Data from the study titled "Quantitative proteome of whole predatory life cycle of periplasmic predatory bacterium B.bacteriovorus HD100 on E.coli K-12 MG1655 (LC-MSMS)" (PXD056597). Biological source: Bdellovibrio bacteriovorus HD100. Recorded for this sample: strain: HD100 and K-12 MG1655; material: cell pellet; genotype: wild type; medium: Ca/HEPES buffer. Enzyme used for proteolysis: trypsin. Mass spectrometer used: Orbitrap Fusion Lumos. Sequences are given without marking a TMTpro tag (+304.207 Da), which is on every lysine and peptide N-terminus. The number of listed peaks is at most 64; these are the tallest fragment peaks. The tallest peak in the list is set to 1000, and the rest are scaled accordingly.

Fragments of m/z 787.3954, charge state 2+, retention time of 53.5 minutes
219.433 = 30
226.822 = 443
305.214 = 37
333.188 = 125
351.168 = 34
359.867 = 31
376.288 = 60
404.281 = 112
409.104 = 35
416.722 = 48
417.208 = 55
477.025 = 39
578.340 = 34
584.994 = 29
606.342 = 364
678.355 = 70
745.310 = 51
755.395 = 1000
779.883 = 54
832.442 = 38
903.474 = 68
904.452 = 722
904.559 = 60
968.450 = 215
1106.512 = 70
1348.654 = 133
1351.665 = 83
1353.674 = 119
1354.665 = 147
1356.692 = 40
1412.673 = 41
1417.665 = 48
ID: VSDPEAFTM[Oxidation]TR [90%]
Modified residues: oxidation on M9 | Molecular formula: C61[13C]7H109N15[15N]2O23S | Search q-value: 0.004 | Organism: Bdellovibrio bacteriovorus | Measured neutral mass: 1572.776 Da
Ion assignments: 305.214 (intact tag), 376.288 (a(1)), 404.281 (b(1)), 606.342 (b(3)), 678.355 (y(6)-CH4SO), 755.395 (prec-CH4SO^2+), 832.442 (b(5)), 903.474 (b(6)), 904.452 (y(8)-CH4SO), 968.450 (y(8)), 1106.512 (y(10)-CH4SO)